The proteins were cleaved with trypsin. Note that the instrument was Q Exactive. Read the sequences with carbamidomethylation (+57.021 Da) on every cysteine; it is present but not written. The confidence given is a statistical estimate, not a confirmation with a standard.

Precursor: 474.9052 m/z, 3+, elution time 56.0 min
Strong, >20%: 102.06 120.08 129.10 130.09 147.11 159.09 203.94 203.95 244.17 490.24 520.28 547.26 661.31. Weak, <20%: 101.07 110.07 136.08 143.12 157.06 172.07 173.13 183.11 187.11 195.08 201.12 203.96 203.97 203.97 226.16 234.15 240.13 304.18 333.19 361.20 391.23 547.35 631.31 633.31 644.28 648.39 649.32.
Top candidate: RFGEGNLEEFPK
Confidence: high, 99%
Chemical formula: C64H95N17O20
Theoretical neutral mass: 1421.6939 Da
Matched intensity: 69%
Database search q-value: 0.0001
Stretches of unproven order: R1-F2
Identified fragments:
| m/z | ion |
|---|---|
| 147.11 | y1 |
| 244.17 | y2 |
| 391.23 | y3 |
| 520.28 | y4 |
| 649.32 | y5 |
| 304.18 | b2 |
| 361.20 | b3 |
| 490.24 | b4 |
| 547.26 | b5 |
| 661.31 | b6 |
| 129.10 | y1-H2O |
| 130.09 | y1-NH3 |
| 226.16 | y2-H2O |
| 631.31 | y5-H2O |
| 644.28 | b6-NH3 |
| 633.31 | a6 |
| 172.07 | internal-GN |
| 102.06 | imm E |
| 120.08 | imm F |